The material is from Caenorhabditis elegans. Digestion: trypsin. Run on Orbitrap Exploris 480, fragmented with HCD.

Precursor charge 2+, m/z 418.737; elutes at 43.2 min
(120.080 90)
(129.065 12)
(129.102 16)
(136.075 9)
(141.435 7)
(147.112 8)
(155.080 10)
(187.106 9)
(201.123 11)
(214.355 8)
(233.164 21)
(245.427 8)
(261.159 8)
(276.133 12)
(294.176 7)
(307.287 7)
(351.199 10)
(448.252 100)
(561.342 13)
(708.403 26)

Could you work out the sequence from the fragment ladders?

The precursor ion at m/z 418.737 carries charge 2+, so its neutral mass is 835.459 Da.

y-ion ladder, read starting at the C-terminus, from H2O plus a proton (19.018):
y1 147.112: +128.094 = K
y2 294.176: +147.064 = F
y3 351.199: +57.023 = G
y4 448.252: +97.053 = P
y5 561.342: +113.090 = L/I
y6 708.403: +147.061 = F
Beyond the last y ion, up to the whole peptide (MH+): 128.06 = maybe Q, or A + G; order not shown

The b series goes from the N-terminus, and its starting value is a proton (1.007):
b ion 129.065: +128.058 = maybe Q, or A + G; order not shown
b ion 276.133: +147.068 = F

Result: [128.058]FLPGFK, incomplete where a mass is shown. Any L could be I.

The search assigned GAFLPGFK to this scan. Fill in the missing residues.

GA accounts for the 128.058 gap (calc. 128.059).
Total: 835.459 Da calculated, 835.459 Da from the precursor.

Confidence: confident, 99%
Matched peaks: 120.080 (imm(F)) | 129.065 (b2) | 129.102 (y1-H2O) | 147.112 (y1) | 155.080 (int. PG) | 233.164 (int. FL-CO) | 261.159 (int. FL) | 276.133 (b3) | 294.176 (y2) | 351.199 (y3) | 448.252 (y4) | 561.342 (y5) | 708.403 (y6)